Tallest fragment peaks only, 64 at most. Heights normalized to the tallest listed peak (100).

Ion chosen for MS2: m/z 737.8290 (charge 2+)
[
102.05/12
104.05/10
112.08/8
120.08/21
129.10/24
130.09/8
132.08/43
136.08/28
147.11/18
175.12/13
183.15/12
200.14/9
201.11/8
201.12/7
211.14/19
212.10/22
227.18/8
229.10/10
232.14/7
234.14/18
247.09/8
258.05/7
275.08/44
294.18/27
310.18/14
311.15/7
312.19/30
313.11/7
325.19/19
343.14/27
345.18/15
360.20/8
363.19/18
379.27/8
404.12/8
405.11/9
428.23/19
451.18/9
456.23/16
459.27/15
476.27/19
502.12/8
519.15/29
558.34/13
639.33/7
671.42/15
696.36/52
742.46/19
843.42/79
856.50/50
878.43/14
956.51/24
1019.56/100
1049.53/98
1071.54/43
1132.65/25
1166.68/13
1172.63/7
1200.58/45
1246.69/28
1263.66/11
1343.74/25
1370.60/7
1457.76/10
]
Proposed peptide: NC[Carbamidomethyl]EDIFGYIESK - very high, 99%
Mods: carbamidomethylation on C2
Molecular formula: C64H95N15O23S
Theoretical neutral mass: 1473.6446 Da
Error: -0.8 ppm
Matched intensity: 40%
Bonds covered: 10 of 11
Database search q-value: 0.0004
Neutral mass: 1473.643 Da
Labelled peaks:
* 843.42 = y7
* 696.36 = y6
* 1200.58 = y10
* 275.08 = b2
* 1071.54 = y9
* 519.15 = b4
* 136.08 = imm Y
* 956.51 = y8
* 129.10 = y1-H2O
* 120.08 = imm F
* 476.27 = y4
* 234.14 = y2
* 147.11 = y1
* 363.19 = y3
* 345.18 = y3-H2O
* 102.05 = imm E
* 405.11 = C[Carbamidomethyl]ED internal
* 404.12 = b3
* 247.09 = a2
* 502.12 = b4-NH3
* 130.09 = y1-NH3
* 258.05 = b2-NH3
* 639.33 = y5

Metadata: The sample material stems from Nicotiana benthamiana. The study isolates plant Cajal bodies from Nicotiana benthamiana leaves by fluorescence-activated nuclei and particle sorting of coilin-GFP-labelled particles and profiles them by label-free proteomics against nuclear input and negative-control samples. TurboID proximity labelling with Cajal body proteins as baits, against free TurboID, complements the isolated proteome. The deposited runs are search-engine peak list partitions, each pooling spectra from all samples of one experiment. Conditions of this sample: material: leaf nuclear fractions and isolated Cajal bodies; extract: fluorescence-activated sorted nuclei and particles, crosslink reversed; method: label-free, Orbitrap Exploris 480, top20 HCD; pooled peak list. The proteins were cleaved with trypsin. Charge deconvolution was applied to those fragments whose charge was readable.